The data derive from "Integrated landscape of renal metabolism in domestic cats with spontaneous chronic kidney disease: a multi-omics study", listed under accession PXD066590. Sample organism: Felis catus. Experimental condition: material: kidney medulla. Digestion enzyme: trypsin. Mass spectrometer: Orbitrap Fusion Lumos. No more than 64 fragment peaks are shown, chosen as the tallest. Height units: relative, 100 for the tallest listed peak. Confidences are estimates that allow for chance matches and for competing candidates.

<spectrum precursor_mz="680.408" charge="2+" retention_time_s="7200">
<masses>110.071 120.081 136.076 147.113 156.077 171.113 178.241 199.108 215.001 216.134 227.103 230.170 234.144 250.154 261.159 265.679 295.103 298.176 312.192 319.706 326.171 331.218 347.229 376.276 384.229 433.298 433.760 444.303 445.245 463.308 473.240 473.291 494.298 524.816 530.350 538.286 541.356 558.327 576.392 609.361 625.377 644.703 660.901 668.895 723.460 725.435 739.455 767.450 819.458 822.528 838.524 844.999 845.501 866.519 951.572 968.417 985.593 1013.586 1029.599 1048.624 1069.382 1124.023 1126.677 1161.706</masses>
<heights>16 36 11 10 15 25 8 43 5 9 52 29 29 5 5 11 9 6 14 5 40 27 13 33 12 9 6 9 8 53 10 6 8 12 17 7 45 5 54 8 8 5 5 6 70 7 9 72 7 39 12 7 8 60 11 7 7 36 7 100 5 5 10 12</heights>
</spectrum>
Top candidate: TPLPEVFLSK(tmt)
Chance of being right: 99%
Theoretical neutral mass: 1358.8012 Da
Backbone bonds with an ion: 8 of 9
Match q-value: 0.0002
Protein: Vitamin D-binding protein (GC, A0ABI7XRM3)
Position in protein: 354-363
Species: Felis catus
Precursor neutral mass: 1358.801 Da
Order not shown by the fragments: T1-P2
Peak assignments: y7 (1048.624), y4 (723.460), y3 (576.392), y2 (463.308), int. PE (227.103), b2 (199.108), int. PEV (326.171), y5 (822.528), Imm-F (120.081), y1 (376.276), whole tag (230.170), a2 (171.113), b3 (312.192), y8 (1161.706), y7++ (524.816), y6 (951.572), int. PEVF (473.240), b5 (538.286), int. FL (261.159)